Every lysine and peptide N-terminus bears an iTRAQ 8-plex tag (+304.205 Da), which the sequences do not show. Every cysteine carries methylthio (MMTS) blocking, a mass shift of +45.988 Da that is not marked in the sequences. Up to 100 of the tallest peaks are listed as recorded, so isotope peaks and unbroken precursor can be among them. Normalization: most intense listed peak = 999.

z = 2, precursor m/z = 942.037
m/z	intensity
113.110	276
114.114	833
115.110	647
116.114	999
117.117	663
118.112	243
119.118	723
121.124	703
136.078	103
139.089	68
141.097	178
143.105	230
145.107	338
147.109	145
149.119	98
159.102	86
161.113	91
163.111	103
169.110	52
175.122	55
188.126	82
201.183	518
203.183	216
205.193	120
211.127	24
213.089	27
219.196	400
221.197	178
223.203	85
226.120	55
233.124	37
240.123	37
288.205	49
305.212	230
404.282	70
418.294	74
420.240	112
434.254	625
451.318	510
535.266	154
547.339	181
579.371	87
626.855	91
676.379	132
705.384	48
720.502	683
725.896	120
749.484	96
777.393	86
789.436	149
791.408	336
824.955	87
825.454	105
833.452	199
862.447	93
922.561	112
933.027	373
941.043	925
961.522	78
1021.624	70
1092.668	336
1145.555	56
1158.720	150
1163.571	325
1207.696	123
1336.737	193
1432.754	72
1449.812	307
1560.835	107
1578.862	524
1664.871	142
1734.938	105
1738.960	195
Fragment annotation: 451.318 y1+; 720.502 y3+; 922.561 y5+; 1021.624 y6+; 1092.668 y7+; 1207.696 y8+; 1336.737 y9+; 1449.812 y10+; 434.254 b1+; 547.339 b2+; 676.379 b3+; 791.408 b4+; 862.447 b5+; 961.522 b6+; 1163.571 b8+; 1432.754 b10+; 1145.555 b8-H2O+; 933.027 prec-H2O++; 305.212 tag ion; 113.110 tag reporter; 114.114 tag reporter; 115.110 tag reporter; 116.114 tag reporter; 117.117 tag reporter; 118.112 tag reporter; 119.118 tag reporter
Peptide: EIEDAVSDLRK
ID confidence: 0.99
Mods: only the fixed ones
Formula: C67[13C]14H139N21[15N]2O27
Calculated mass: 1882.0621 Da
Matched intensity: 54%
Observed mass: 1882.059 Da

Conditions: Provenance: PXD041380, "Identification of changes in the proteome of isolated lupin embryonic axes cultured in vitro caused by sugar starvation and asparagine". The study covers Lupinus albus and Lupinus mutabilis. The sample: material: embryonic axes; time: 96 h in vitro culture; medium: Heller medium. Digestion enzyme: trypsin. Acquired on Q Exactive.